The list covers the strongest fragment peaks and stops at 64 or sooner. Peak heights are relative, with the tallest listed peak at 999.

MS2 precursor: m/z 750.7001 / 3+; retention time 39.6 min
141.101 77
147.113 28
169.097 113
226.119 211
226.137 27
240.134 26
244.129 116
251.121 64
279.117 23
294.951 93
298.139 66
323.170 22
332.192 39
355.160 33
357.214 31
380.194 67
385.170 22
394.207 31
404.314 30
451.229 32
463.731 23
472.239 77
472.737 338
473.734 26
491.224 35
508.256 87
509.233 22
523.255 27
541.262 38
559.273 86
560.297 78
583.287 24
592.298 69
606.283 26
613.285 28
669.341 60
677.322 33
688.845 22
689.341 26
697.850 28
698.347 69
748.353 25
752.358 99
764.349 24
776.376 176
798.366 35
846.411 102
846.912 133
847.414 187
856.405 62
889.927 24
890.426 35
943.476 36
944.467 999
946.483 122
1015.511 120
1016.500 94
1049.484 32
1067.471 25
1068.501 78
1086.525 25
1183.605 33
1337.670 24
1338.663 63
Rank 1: GSVLDSPAEGPGPAAPASEVEGQK (high, 99%)
Modifications: none; Calculated monoisotopic mass: 2249.0812 Da; Precursor error: -1.2 ppm; Explained intensity: 77%; Protein's organism: Homo sapiens; Precursor neutral mass: 2249.078 Da
Explained peaks: 141.10 (internal-PA-CO), 147.11 (y1), 169.10 (internal-PA), 226.12 (b3-H2O), 240.13 (internal-PAA), 244.13 (b3), 298.14 (internal-PAE), 323.17 (internal-PGPA), 332.19 (y3), 355.16 (internal-PAEG), 357.21 (b4), 385.17 (internal-SPAE), 394.21 (internal-PGPAA), 463.73 (y9-H2O++), 472.24 (b5), 472.74 (y9++), 508.26 (y10++), 509.23 (internal-PAEGPG), 541.26 (b6-H2O), 559.27 (b6), 560.30 (y5), 583.29 (y12-H2O++), 592.30 (y12++), 613.29 (internal-PASEVE), 669.34 (y14++), 688.85 (y15-H2O++), 689.34 (y6), 697.85 (y15++), 776.38 (y7), 846.41 (y18++), 846.91 (y18++ isotope), 847.41 (y8), 856.41 (b9), 889.93 (y19++), 890.43 (y19++ isotope), 944.47 (y9), 1015.51 (y10), 1049.48 (b12-H2O), 1086.53 (y11), 1183.61 (y12), 1337.67 (y14)

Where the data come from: Taxon: Homo sapiens. MS2 fragmentation method: HCD.